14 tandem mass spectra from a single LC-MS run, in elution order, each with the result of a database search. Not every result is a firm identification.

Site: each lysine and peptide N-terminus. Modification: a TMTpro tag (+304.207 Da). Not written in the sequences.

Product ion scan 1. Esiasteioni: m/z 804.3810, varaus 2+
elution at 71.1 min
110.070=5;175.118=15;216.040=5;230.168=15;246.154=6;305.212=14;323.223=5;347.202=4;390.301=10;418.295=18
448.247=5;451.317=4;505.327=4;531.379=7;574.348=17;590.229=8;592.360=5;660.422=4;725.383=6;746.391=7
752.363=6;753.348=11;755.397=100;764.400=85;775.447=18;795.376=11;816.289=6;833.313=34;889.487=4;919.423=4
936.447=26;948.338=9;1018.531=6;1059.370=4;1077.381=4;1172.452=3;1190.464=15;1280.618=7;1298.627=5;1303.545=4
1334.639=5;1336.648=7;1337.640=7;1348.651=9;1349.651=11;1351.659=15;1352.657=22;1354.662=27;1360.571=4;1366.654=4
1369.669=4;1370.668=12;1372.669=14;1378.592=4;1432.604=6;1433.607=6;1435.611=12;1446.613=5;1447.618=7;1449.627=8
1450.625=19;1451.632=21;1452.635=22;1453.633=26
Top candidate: LIEDNEY(+79.97)TAR
ID confidence: very likely, 90%
Other possibilities: IIEDNEY(+79.97)TAR, long shot, 5%
I/L variants: identical fragment masses.
Annotated peaks for the first candidate: 755.397 is p-H3PO4^2; 833.313 is y_6; 418.295 is b_1; 775.447 is b_4; 175.118 is y_1; 1190.464 is y_9; 305.212 is cleaved tag; 795.376 is p-H2O^2; 390.301 is a_1; 948.338 is y_7; 590.229 is y_4; 531.379 is b_2; 246.154 is y_2; 1018.531 is b_6; 816.289 is y_6-NH3; 216.040 is immonium Y(ph); 660.422 is b_3; 889.487 is b_5; 1077.381 is y_8; 347.202 is y_3; 1059.370 is y_8-H2O; 1172.452 is y_9-H2O

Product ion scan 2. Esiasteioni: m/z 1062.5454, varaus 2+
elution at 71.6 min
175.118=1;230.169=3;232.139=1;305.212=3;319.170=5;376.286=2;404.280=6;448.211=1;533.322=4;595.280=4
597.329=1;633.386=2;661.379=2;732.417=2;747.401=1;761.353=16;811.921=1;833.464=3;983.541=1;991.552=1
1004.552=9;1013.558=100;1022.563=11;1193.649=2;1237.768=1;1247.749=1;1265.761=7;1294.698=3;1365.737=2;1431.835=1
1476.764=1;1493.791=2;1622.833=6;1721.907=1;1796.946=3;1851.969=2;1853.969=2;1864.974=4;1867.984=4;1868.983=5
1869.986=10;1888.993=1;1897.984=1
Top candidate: VEQATKPS(+79.97)FESGR
ID confidence: near certain, 99%
Annotated peaks: 1013.558 is p-H3PO4^2; 761.353 is y_7-H3PO4; 1265.761 is b_6; 404.280 is b_1; 1622.833 is y_12-H3PO4; 319.170 is y_3; 533.322 is b_2; 595.280 is y_5; 1294.698 is y_9-H3PO4; 833.464 is b_5; 305.212 is cleaved tag; 661.379 is b_3; 633.386 is b_6^2; 732.417 is b_4; 1493.791 is y_11-H3PO4; 1193.649 is y_8-H3PO4; 1365.737 is y_10-H3PO4; 376.286 is a_1; 1247.749 is b_6-H2O; 811.921 is y_12-H3PO4^2; 1237.768 is a_6; 448.211 is y_4; 175.118 is y_1; 232.139 is y_2; 1431.835 is b_8-H3PO4; 747.401 is y_11-H3PO4^2; 597.329 is y_8-H3PO4^2

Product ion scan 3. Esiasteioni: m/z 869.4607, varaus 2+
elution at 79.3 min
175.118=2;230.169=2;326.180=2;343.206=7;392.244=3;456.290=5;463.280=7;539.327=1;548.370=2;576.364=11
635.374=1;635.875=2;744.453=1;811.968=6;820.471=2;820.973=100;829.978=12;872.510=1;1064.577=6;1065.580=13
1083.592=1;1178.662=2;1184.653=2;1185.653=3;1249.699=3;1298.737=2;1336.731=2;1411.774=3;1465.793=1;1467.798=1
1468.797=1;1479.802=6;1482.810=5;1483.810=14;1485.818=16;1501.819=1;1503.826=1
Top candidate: SALPAQS(+79.97)AATLPAR
ID confidence: toss-up, 55%
Other possibilities: SALPAQSAAT(+79.97)LPAR, toss-up, 45%
Localization is not certain.
Annotated peaks for the first candidate: 576.364 is b_3; 343.206 is y_3; 463.280 is b_2; 1064.577 is y_11-H3PO4; 456.290 is y_4; 392.244 is b_1; 175.118 is y_1; 548.370 is a_3; 820.471 is p-H3PO4^2; 326.180 is y_3-NH3; 1184.653 is b_10-H3PO4; 872.510 is b_6; 744.453 is b_5; 539.327 is y_5-H2O

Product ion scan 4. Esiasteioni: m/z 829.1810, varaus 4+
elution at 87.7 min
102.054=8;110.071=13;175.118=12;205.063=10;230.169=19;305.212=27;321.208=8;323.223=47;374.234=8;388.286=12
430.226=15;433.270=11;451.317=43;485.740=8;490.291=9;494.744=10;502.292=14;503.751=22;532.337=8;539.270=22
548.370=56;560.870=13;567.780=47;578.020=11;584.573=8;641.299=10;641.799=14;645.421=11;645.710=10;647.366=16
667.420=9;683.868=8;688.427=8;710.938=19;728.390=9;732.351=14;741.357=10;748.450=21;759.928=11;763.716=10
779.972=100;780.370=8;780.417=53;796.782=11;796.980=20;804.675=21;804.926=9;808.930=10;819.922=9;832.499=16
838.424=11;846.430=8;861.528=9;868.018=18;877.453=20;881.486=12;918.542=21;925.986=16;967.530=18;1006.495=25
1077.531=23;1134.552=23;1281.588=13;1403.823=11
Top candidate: QVDTEEAGM(+15.99)VTAATASNVKAS(+79.97)PK
ID confidence: very likely, 95%
Annotated peaks: 548.370 is y_2; 451.317 is y_1; 305.212 is cleaved tag; 1006.495 is b_6; 1077.531 is b_7; 1134.552 is b_8; 918.542 is y_13-H3PO4^2; 877.453 is b_5; 796.980 is y_10-H3PO4^2; 710.938 is y_8-H3PO4^2; 967.530 is y_13^2; 868.018 is y_12-H3PO4^2; 647.366 is b_3; 832.499 is y_11-H3PO4^2; 560.870 is y_5-H3PO4^2; 1281.588 is b_9; 881.486 is y_11^2; 433.270 is b_1; 759.928 is y_8^2; 667.420 is y_7-H3PO4^2; 688.427 is y_4-H3PO4; 532.337 is b_2; 102.054 is immonium E

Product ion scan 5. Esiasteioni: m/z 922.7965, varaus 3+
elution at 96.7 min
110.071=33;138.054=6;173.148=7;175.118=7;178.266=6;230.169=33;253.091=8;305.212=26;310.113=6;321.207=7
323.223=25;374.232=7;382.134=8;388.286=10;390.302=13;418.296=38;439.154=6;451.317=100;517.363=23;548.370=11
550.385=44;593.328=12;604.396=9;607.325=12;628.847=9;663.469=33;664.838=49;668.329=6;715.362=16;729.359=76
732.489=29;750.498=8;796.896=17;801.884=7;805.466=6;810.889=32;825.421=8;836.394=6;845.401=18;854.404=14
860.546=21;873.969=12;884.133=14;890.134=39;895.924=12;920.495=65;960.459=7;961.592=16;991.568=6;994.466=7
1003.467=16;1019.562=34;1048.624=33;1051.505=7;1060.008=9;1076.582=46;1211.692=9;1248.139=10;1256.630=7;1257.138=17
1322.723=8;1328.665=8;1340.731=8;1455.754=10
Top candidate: IVSSNDVGHDEYST(+79.97)QSLVK
ID confidence: toss-up, 55%
Other possibilities: IVSSNDVGHDEYSTQS(+79.97)LVK, long shot, 35%
Localization is not certain.
Annotated peaks for the first candidate: 451.317 is y_1; 729.359 is b_11^2; 920.495 is b_6; 664.838 is b_10^2; 1076.582 is b_8; 550.385 is y_2; 890.134 is p-H3PO4^3; 418.296 is b_1; 1019.562 is b_7; 1048.624 is y_7-H3PO4; 663.469 is y_3; 110.071 is immonium H; 810.889 is b_12^2; 732.489 is y_4-H2O; 305.212 is cleaved tag; 517.363 is b_2; 860.546 is y_5-H2O; 845.401 is b_13-H2O^2; 961.592 is y_6-H3PO4; 1003.467 is b_16-H3PO4^2; 854.404 is b_13^2; 390.302 is a_1; 607.325 is b_9^2; 895.924 is b_14-H3PO4^2; 1455.754 is y_10-H3PO4; 1060.008 is b_17-H3PO4^2; 604.396 is b_3; 1211.692 is y_8-H3PO4; 382.134 is int(HDE); 825.421 is y_12-H3PO4^2; 750.498 is y_4; 1328.665 is b_10; 253.091 is int(HD); 1340.731 is y_9-H3PO4; 801.884 is b_12-H2O^2; 805.466 is b_5; 310.113 is int(GHD); 439.154 is int(GHDE); 991.568 is a_7

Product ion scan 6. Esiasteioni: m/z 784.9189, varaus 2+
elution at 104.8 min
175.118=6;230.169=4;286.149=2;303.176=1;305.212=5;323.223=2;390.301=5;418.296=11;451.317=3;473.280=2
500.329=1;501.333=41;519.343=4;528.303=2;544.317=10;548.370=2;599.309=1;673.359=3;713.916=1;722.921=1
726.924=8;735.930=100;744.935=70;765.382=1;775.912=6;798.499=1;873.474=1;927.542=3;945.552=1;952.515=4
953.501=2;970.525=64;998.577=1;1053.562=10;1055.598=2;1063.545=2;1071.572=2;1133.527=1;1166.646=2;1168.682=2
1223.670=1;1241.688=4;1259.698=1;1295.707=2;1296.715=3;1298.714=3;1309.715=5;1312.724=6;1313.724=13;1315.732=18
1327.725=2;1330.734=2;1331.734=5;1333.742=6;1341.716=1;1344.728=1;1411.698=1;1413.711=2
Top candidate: LT(+79.97)PSLEAGLQR
ID confidence: near certain, 99%
Annotated peaks: 735.930 is p-H3PO4^2; 970.525 is y_9; 501.333 is b_2-H3PO4; 418.296 is b_1; 1053.562 is y_10-H3PO4; 544.317 is y_5; 175.118 is y_1; 775.912 is p-H2O^2; 390.301 is a_1; 305.212 is cleaved tag; 952.515 is y_9-H2O; 673.359 is y_6; 927.542 is b_6-H3PO4; 473.280 is y_4; 286.149 is y_2-NH3; 1055.598 is b_8-H3PO4; 953.501 is y_9-NH3; 1168.682 is b_9-H3PO4; 765.382 is b_4-H2O; 1133.527 is y_10-H2O; 998.577 is b_7-H3PO4; 599.309 is b_2; 873.474 is y_8; 303.176 is y_2; 798.499 is b_5-H3PO4

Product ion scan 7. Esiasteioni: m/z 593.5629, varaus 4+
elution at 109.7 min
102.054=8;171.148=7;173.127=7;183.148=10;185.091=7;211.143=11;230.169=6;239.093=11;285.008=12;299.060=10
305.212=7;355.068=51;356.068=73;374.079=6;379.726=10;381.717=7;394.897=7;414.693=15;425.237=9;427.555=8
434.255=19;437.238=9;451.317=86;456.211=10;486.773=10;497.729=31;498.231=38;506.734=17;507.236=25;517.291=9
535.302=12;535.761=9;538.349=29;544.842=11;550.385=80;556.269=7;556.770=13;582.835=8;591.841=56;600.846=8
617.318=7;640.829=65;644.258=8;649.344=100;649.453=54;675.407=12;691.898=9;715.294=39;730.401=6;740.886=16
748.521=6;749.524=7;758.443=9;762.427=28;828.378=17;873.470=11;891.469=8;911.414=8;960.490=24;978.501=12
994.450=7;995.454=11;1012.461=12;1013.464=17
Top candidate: ETNLESLPLVDT(+79.97)HSK
ID confidence: near certain, 99%
Annotated peaks: 649.344 is b_3; 451.317 is y_1; 640.829 is y_8^2; 591.841 is y_8-H3PO4^2; 538.349 is y_2; 762.427 is b_4; 960.490 is b_6-H2O; 434.255 is b_1; 740.886 is y_10^2; 535.302 is b_2; 675.407 is y_3; 978.501 is b_6; 211.143 is int(LP); 379.726 is y_4-H3PO4^2; 183.148 is int(LP-CO); 486.773 is y_6-H3PO4^2; 425.237 is int(PLVD); 437.238 is y_5-H3PO4^2; 535.761 is y_6^2; 517.291 is b_2-H2O; 758.443 is y_4-H3PO4; 691.898 is y_10-H3PO4^2; 102.054 is immonium E; 891.469 is b_5; 427.555 is y_8^3; 305.212 is cleaved tag

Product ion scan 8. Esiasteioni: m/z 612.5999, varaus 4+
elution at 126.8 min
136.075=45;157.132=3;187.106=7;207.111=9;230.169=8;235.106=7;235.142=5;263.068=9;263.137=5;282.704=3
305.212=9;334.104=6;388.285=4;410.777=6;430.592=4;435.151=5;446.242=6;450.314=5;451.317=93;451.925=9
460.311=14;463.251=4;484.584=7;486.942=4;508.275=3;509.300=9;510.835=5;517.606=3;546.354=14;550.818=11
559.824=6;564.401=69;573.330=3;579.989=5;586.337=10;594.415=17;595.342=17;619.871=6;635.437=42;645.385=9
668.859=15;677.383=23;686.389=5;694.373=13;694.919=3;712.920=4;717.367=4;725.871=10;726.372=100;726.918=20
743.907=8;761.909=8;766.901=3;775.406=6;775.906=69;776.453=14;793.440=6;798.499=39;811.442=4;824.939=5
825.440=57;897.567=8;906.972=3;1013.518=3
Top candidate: KT(+79.97)VTAM(+15.99)DVVYALK
ID confidence: near certain, 99%
Annotated peaks: 726.372 is b_7^2; 451.317 is y_1; 564.401 is y_2; 775.906 is b_8^2; 825.440 is b_9^2; 136.075 is immonium Y; 635.437 is y_3; 798.499 is y_4; 677.383 is b_7-H3PO4^2; 726.918 is b_8-H3PO4^2; 595.342 is b_5^2; 668.859 is b_6^2; 546.354 is b_5-H3PO4^2; 776.453 is b_9-H3PO4^2; 460.311 is b_3-H3PO4^2; 550.818 is b_4-H2O^2; 586.337 is b_5-H2O^2; 305.212 is cleaved tag; 207.111 is int(YA-CO); 263.068 is int(M(+15.99)D); 509.300 is b_3^2; 897.567 is y_5; 235.106 is int(YA); 334.104 is int(AM(+15.99)D); 619.871 is b_6-H3PO4^2; 559.824 is b_4^2; 410.777 is b_2-H3PO4^2; 510.835 is b_4-H3PO4^2; 235.142 is int(VY-CO); 435.151 is int(TAM(+15.99)D); 263.137 is int(VY); 717.367 is b_7-H2O^2; 766.901 is b_8-H2O^2; 282.704 is y_2^2; 906.972 is b_10^2

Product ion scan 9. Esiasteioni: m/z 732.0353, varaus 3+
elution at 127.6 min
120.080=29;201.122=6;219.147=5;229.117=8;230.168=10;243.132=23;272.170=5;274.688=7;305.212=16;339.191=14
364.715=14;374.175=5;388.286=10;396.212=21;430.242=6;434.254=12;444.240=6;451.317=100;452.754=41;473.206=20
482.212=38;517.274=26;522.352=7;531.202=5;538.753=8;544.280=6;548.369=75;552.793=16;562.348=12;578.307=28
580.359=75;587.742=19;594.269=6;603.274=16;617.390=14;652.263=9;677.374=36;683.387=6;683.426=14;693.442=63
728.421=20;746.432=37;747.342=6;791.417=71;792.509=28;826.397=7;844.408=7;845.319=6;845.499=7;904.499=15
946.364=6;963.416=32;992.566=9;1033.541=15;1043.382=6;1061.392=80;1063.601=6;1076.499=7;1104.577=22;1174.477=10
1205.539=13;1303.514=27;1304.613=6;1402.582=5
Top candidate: EES(+79.97)DTDLEVVLEK
ID confidence: very likely, 95%
Annotated peaks: 451.317 is y_1; 1061.392 is b_6; 580.359 is y_2; 693.442 is y_3; 963.416 is b_6-H3PO4; 792.509 is y_4; 1303.514 is b_8; 305.212 is cleaved tag; 1205.539 is b_8-H3PO4; 434.254 is b_1; 562.348 is y_2-H2O; 1174.477 is b_7; 1076.499 is b_7-H3PO4; 845.319 is b_4; 1304.613 is b_9-H3PO4; 1043.382 is b_6-H2O; 747.342 is b_4-H3PO4; 946.364 is b_5; 1402.582 is b_9

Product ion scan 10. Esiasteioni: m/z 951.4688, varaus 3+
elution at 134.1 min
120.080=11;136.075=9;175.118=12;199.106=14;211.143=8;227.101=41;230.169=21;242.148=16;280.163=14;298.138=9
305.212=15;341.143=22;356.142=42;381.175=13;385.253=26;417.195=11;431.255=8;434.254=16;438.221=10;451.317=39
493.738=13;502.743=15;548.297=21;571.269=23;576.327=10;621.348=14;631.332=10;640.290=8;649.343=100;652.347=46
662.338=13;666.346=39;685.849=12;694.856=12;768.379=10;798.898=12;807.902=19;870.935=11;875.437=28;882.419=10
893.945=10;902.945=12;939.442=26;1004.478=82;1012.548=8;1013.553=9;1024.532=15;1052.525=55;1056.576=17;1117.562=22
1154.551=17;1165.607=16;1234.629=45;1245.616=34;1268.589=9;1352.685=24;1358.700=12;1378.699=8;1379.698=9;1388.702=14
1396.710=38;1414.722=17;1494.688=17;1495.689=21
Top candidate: ENTPEELQLPENPYLQTS(+79.97)PLR
ID confidence: likely, 80%
Other possibilities: ENTPEELQLPENPYLQT(+79.97)SPLR, long shot, 15%
Localization is not certain.
Annotated peaks for the first candidate: 649.343 is b_3; 1004.478 is b_6; 356.142 is int(PEE); 1396.710 is y_12-H3PO4; 1245.616 is b_8; 875.437 is b_5; 385.253 is y_3; 341.143 is int(PEN); 1117.562 is b_7; 548.297 is b_2; 1495.689 is y_12+i; 1154.551 is y_9; 1494.688 is y_12; 1056.576 is y_9-H3PO4; 434.254 is b_1; 305.212 is cleaved tag; 621.348 is a_3; 1358.700 is b_9; 175.118 is y_1; 631.332 is b_3-H2O; 1268.589 is y_10; 136.075 is immonium Y

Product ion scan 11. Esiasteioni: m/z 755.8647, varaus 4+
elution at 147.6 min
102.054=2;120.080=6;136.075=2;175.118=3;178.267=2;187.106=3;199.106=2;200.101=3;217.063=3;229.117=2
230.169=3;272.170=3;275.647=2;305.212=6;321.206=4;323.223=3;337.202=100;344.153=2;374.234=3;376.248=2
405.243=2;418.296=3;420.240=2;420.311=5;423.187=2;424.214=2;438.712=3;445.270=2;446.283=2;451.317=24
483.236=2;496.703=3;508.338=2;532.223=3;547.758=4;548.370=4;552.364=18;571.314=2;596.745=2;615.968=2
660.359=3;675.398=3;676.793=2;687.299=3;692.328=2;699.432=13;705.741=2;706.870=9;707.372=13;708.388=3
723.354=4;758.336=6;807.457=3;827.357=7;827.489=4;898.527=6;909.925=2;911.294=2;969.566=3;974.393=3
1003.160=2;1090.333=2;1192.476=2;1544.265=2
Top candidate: S(+79.97)GSAASM(+15.99)AEEEASAVTTAAAQFTK
ID confidence: toss-up, 45%
Other possibilities: SGS(+79.97)AASM(+15.99)AEEEASAVTTAAAQFTK, toss-up, 45%
Localization is not certain.
Annotated peaks for the first candidate: 451.317 is y_1; 552.364 is y_2; 699.432 is y_3; 827.357 is b_6-H2O; 120.080 is immonium F; 305.212 is cleaved tag; 758.336 is b_5; 898.527 is y_5; 827.489 is y_4; 660.359 is b_5-H3PO4; 687.299 is b_4; 969.566 is y_6; 974.393 is b_7-H2O; 1192.476 is b_9; 102.054 is immonium E; 405.243 is y_4-H2O^2

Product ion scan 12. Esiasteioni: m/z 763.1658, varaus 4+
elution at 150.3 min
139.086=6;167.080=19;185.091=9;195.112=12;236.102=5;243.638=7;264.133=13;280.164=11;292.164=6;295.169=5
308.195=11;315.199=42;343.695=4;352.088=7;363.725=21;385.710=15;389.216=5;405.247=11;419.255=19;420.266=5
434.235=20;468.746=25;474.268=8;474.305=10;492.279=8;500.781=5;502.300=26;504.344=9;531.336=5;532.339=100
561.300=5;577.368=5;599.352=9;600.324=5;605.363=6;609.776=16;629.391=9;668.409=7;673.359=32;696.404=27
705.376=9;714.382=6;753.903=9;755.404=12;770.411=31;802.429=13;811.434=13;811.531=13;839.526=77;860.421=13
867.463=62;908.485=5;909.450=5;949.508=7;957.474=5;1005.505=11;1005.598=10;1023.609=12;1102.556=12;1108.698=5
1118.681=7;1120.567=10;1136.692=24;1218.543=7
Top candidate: NLPPLPSLPPPPPPLPSS(+79.97)PPPTSVNR
ID confidence: very likely, 95%
Annotated peaks: 532.339 is b_2; 839.526 is b_5; 867.463 is y_8; 673.359 is y_6; 770.411 is y_7; 502.300 is int(PPPPL); 468.746 is y_9-H3PO4^2; 1136.692 is b_8; 434.235 is y_8^2; 167.080 is int(PS-H2O); 419.255 is b_1; 609.776 is y_11^2; 385.710 is y_7^2; 811.434 is y_16-H3PO4^2; 860.421 is y_16^2; 811.531 is a_5; 1023.609 is b_7; 195.112 is int(PP); 405.247 is int(PPLP); 308.195 is int(LPP); 1005.505 is y_19-NH3^2; 1120.567 is y_11-H3PO4; 1005.598 is b_7-H2O; 504.344 is a_2; 185.091 is int(PS); 629.391 is b_3; 599.352 is int(PPPPPL); 492.279 is int(PPLPS); 352.088 is int(PSS(+79.97)); 1218.543 is y_11; 1118.681 is b_8-H2O; 605.363 is int(PPLPSL); 714.382 is y_14-H3PO4^2; 292.164 is int(PPP); 1108.698 is a_8; 957.474 is y_18^2; 908.485 is y_18-H3PO4^2; 389.216 is int(PPPP)

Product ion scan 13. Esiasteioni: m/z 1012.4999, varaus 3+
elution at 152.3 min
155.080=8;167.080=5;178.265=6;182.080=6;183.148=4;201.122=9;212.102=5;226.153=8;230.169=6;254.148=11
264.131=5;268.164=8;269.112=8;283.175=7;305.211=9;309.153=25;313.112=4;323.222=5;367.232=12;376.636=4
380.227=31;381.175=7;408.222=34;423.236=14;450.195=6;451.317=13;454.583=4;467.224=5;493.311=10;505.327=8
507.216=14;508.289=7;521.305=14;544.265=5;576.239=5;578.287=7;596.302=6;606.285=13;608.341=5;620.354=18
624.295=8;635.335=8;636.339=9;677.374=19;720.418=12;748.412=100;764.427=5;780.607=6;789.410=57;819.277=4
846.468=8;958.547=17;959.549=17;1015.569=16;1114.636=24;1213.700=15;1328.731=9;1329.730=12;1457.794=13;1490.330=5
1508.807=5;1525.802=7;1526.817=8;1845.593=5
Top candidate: SLDGAPIGVVDQS(+79.97)PPGEGSVPGPGVISY
ID confidence: very likely, 85%
Other possibilities: SLDGAPIGVVDQSPPGEGS(+79.97)VPGPGVISY, long shot, 15%
Localization is not certain.
Annotated peaks for the first candidate: 748.412 is b_5; 789.410 is y_8; 408.222 is int(PGPGV); 309.153 is int(PGPG); 1114.636 is b_9; 677.374 is b_4; 620.354 is b_3; 959.549 is b_7+i; 958.547 is b_7; 1015.569 is b_8; 1213.700 is b_10; 521.305 is int(PGPGVI); 1329.730 is b_11+i; 367.232 is int(PIGV); 720.418 is a_5; 254.148 is int(VPG); 305.211 is cleaved tag; 1328.731 is b_11; 201.122 is int(IS); 635.335 is y_6; 269.112 is y_2; 1526.817 is b_13-H3PO4+i; 505.327 is b_2; 268.164 is int(PIG); 155.080 is int(PG); 1525.802 is b_13-H3PO4; 381.175 is int(PPGE); 182.080 is y_1; 212.102 is int(GPG)

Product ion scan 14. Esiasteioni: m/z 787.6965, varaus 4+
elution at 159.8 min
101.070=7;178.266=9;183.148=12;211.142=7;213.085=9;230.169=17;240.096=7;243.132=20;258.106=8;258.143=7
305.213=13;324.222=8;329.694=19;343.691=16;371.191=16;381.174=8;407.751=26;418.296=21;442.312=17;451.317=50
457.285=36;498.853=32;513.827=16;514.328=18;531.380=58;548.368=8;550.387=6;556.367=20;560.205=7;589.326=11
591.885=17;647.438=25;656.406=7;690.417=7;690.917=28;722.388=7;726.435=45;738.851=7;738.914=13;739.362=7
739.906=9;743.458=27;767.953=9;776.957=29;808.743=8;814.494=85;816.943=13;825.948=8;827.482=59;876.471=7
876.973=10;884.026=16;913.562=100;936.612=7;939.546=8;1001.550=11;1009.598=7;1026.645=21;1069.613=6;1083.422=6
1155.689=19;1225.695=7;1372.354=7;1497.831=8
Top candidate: LLPDAVLEQLTTAS(+79.97)EADIKK
ID confidence: near certain, 99%
Annotated peaks: 913.562 is b_6; 814.494 is b_5; 827.482 is y_10-H3PO4^2; 531.380 is b_2; 451.317 is y_1; 726.435 is y_8-H3PO4^2; 498.853 is y_3^2; 776.957 is y_9-H3PO4^2; 690.917 is y_7-H3PO4^2; 743.458 is b_4; 1026.645 is b_7; 418.296 is b_1; 556.367 is y_4^2; 243.132 is int(LE); 1155.689 is b_8; 591.885 is y_5^2; 442.312 is y_2^2; 884.026 is y_11-H3PO4^2; 371.191 is int(LEQ); 305.213 is cleaved tag; 816.943 is y_9-H2O^2; 183.148 is int(LP-CO); 876.973 is y_10^2+i; 739.906 is y_7^2; 213.085 is int(PD); 258.106 is int(EQ); 825.948 is y_9^2; 101.070 is immonium Q; 240.096 is int(EQ-H2O); 656.406 is y_6^2; 876.471 is y_10^2; 211.142 is int(LP)

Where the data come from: Phosphoproteomics runs (pSer/pThr/pTyr) of TMT-labelled multiplexed samples, acquired in several TMT batches, each fractionated before LC-MS. Cleaved with trypsin. Fragmentation technique: HCD.